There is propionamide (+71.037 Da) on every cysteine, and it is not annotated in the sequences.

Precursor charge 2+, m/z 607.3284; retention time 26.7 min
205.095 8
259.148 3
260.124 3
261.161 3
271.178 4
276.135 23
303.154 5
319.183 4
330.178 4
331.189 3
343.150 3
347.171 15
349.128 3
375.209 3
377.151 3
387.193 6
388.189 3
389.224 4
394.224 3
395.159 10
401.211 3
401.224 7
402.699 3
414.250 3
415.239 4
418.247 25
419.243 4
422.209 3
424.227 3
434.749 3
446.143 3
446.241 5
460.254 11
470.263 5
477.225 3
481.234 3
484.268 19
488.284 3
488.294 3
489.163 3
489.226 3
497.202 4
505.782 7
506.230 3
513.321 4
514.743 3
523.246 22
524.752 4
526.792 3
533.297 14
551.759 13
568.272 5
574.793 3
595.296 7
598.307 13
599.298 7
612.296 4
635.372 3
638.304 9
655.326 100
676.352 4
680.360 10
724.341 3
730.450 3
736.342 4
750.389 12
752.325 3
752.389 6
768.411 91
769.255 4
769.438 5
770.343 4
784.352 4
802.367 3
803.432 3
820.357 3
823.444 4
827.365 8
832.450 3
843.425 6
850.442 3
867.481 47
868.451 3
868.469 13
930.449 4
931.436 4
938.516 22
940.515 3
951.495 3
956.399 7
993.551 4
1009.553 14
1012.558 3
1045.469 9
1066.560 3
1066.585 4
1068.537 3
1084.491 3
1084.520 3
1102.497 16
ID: FGAAVLGNHTAR
Estimated confidence: high, 99%
Modified residues: none
Calculated mass: 1212.6364 Da
Error: +4.9 ppm
Explained intensity: 50%
Cleavages seen: 8 of 11
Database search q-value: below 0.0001
Source protein: FK506-binding protein 15 (FKBP15, Q5T1M5)
Protein positions: 96-107
Organism: Homo sapiens
Peak identities:
| m/z | ion |
|---|---|
| 484.268 | y4 |
| 598.307 | y5 |
| 655.326 | y6 |
| 768.411 | y7 |
| 867.481 | y8 |
| 938.516 | y9 |
| 1009.553 | y10 |
| 1066.585 | y11 |
| 205.095 | b2 |
| 276.135 | b3 |
| 347.171 | b4 |
| 446.241 | b5 |
| 330.178 | y3-17 |
| 638.304 | y6-17 |
| 850.442 | y8-17 |
| 418.247 | a5 |

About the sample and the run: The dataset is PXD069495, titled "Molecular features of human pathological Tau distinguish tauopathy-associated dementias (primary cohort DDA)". The sample was prepared from Homo sapiens. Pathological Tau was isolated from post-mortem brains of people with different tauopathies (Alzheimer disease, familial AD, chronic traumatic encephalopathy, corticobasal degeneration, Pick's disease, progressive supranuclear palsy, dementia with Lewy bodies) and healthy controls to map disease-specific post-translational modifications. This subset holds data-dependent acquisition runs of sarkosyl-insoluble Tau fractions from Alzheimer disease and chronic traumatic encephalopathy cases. The proteins were cleaved with trypsin. Recorded on timsTOF Pro.